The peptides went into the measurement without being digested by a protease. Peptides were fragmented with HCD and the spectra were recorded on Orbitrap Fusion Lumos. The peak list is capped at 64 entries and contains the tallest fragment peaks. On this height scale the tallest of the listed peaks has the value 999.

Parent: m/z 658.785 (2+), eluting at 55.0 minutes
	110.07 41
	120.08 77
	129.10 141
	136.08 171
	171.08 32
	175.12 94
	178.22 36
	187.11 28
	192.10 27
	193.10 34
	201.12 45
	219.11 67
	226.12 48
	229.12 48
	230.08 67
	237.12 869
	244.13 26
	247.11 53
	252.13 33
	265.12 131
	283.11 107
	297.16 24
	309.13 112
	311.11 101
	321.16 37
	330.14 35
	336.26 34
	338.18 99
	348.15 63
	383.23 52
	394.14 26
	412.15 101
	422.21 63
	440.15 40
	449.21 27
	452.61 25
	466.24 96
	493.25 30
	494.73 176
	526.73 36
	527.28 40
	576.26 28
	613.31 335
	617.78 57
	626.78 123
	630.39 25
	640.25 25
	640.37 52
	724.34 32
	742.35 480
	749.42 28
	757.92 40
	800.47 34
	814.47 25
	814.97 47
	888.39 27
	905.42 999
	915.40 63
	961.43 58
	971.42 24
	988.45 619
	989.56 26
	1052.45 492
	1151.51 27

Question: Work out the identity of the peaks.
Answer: y1 (175.12), y2 (338.18), y3 (466.24), y4 (613.31), y5 (742.35), y6 (905.42), y7 (1052.45), y7 2+ (526.73), b2 (265.12), b3 (412.15), y2-NH3 (321.16), y3-NH3 (449.21), y5-H2O (724.34), y6-NH3 (888.39), y7-CH4SO (988.45), y7-CH4SO 2+ (494.73), y8-CH4SO (1151.51), b2-H2O (247.11), b3-CH4SO (348.15), b3-H2O (394.14), a2 (237.12), parent-CH4SO 2+ (626.78), internal YM(+15.99)-CO (283.11), internal YM(+15.99) (311.11), internal M(+15.99)YE (440.15), immonium F (120.08), immonium Y (136.08)

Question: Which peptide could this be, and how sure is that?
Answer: {"TYM(+15.99)YEFQYR": "99%"}

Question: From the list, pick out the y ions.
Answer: y1, y2, y3, y4, y5, y6 and y7.